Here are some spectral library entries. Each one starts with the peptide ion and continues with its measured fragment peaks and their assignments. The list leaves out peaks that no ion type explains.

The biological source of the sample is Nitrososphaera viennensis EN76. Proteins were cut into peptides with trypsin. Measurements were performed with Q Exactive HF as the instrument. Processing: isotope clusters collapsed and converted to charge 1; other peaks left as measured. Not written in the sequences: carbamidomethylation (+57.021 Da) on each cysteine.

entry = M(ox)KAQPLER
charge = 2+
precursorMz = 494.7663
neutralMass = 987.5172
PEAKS
84.081   1328 = imm(K-NH3)
86.097   518 = imm(L/I)
175.119   1115 = y1
212.140   2362 = b2-CH4SO
276.137   1409 = b2
304.161   502 = y2
347.174   981 = b3
421.247   669 = y7 2+
497.271   635 = y4-NH3
514.298   5112 = y4
625.326   719 = y5-NH3
642.358   3130 = y5
713.393   10000 = y6
841.487   994 = y7
988.523   5386 = precursor
$$$$
Certainty: almost certain

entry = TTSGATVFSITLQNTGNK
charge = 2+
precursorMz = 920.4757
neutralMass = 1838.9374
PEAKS
130.086   811 = y1-NH3
175.108   459 = a2
185.092   414 = b2-H2O
201.123   439 = int TV
216.097   459 = int NT
272.123   549 = b3-H2O
317.144   635 = int TSGA
318.176   718 = y3
329.145   418 = b4-H2O
400.182   1190 = b5-H2O
418.191   539 = b5
419.225   939 = y4
447.256   1011 = int VFSI
501.229   1260 = b6-H2O
516.241   705 = y5-NH3
533.267   2202 = y5
600.297   1183 = b7-H2O
618.305   592 = b7
644.300   970 = y6-NH3
661.325   2125 = y6
774.407   2030 = y7
875.458   3911 = y8
988.542   1676 = y9
1058.542   541 = y10-NH3
1075.573   6260 = y10
1204.623   1093 = y11-H2O
1222.642   10000 = y11
1321.704   2461 = y12
1422.748   1821 = y13
$$$$
Certainty: almost certain

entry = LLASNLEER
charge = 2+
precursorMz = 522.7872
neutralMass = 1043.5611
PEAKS
84.045   128 = imm(E-H2O)
86.097   8486 = imm(L/I)
157.134   235 = int LA-CO
159.076   158 = int AS
175.119   833 = y1
185.128   253 = int LA
199.181   5532 = a2
215.139   320 = int LE-CO
227.175   2480 = b2
243.134   260 = int LE
298.212   226 = b3
304.161   1000 = y2
367.233   143 = b4-H2O
546.289   359 = y4
643.304   126 = y5-NH3
660.331   743 = y5
730.340   128 = y6-NH3
747.363   3010 = y6
800.389   362 = y7-H2O
801.379   268 = y7-NH3
818.400   10000 = y7
931.482   1686 = y8
$$$$
Certainty: almost certain